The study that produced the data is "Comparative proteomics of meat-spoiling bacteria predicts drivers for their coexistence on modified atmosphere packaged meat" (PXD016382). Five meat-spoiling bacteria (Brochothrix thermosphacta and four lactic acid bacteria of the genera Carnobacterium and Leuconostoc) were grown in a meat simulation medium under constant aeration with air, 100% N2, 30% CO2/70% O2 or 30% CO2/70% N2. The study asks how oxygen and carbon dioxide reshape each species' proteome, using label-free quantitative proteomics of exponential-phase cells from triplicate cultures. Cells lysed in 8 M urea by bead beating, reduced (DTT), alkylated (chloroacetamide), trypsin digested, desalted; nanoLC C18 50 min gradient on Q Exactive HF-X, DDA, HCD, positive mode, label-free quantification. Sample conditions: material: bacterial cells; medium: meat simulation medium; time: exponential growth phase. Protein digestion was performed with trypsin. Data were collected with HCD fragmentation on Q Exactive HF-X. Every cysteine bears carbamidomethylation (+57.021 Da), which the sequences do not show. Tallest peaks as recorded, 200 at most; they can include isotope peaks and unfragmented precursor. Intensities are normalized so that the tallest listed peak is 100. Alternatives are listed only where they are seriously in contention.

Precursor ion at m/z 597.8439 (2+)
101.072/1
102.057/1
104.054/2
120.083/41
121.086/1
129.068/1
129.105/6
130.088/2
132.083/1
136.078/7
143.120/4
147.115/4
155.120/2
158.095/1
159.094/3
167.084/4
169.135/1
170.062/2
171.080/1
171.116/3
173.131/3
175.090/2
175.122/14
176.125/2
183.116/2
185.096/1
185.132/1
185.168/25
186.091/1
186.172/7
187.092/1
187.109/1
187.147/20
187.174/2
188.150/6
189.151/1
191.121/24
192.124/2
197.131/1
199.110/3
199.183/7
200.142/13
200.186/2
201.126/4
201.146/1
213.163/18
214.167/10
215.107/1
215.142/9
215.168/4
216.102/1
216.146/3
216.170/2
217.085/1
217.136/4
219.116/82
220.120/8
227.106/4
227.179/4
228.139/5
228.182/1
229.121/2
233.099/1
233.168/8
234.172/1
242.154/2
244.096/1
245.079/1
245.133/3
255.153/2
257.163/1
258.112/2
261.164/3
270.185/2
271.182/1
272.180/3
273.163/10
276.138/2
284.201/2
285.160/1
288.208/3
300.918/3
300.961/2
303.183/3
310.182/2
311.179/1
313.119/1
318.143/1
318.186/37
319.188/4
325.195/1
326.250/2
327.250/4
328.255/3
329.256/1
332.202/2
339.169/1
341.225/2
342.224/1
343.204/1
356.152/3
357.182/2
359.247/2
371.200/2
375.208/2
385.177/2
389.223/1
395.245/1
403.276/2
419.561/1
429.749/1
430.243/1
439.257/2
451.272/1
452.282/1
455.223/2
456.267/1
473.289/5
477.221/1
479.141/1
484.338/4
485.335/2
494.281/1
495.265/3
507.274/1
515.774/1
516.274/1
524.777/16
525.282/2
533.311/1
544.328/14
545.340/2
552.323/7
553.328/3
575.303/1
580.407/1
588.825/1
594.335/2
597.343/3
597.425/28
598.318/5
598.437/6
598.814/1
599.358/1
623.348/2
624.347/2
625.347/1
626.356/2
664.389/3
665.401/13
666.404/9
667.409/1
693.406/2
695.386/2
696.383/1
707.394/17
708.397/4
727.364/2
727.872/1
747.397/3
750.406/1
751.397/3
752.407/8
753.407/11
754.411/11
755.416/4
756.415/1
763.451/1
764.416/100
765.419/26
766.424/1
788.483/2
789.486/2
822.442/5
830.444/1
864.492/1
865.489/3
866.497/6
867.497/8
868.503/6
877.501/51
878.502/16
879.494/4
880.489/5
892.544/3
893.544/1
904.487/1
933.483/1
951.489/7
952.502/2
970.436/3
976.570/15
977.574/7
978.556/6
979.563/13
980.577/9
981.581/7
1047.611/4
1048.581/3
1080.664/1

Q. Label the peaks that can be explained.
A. 764.416 y7, 219.116 b2, 877.501 y8, 120.083 imm(F), 318.186 b3, 765.419 y7 isotope, 185.168 VI-CO internal, 191.121 a2, 213.163 VI internal, 707.394 y6, 878.502 y8 isotope, 976.570 y9, 175.122 y1, 544.328 y5, 220.120 b2 isotope, 977.574 y9 isotope, 186.172 VI-CO internal isotope, 136.078 imm(Y), 473.289 y4, 708.397 y6 isotope, 1047.611 y10, 319.188 b3 isotope, 143.120 AV-CO internal, 171.116 AV internal, 288.208 y2, 341.225 AVIG internal, 439.257 y8++, 359.247 y3, 270.185 VIG internal, 284.201 AVI internal, 192.124 a2 isotope, 176.125 y1 isotope, 766.424 y7 2nd isotope, 121.086 imm(F) isotope, 456.267 y4-NH3, 158.095 y1-NH3, 271.182 y2-NH3, 186.091 AN internal, 185.132 AL internal

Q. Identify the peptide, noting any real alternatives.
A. FAVIGYANALR
Confidence in the match: very strong